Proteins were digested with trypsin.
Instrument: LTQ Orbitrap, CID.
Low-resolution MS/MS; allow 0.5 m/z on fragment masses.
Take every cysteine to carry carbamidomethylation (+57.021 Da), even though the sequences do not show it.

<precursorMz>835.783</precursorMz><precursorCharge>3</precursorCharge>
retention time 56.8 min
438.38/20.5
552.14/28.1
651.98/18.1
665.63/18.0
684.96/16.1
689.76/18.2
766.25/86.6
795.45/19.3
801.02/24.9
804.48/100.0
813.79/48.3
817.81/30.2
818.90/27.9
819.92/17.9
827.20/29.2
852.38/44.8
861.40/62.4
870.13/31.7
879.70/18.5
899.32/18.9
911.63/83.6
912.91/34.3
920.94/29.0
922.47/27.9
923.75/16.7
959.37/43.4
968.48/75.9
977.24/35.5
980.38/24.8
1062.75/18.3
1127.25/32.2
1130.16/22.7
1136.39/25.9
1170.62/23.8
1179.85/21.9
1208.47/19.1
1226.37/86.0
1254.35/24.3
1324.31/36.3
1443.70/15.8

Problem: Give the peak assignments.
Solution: y5+ = 552.14, y7+ +TI = 766.25, y9+ +TI = 980.38, y11+ +DL = 1208.47, y16++ = 899.32, b8+ = 795.45, b15++ = 813.79, b16++ +I = 870.13, b17++ +T = 920.94, b18++ +I = 977.24, b20++ +NG = 1062.75, b21++ +F = 1136.39, b22++ +S = 1179.85, b18-H2O++ = 968.48, b16-H2O++ or y8-H2O+ = 861.40

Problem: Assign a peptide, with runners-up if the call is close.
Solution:
#1 HVSIASLSPELYDLTITINGFSK, probability 0.99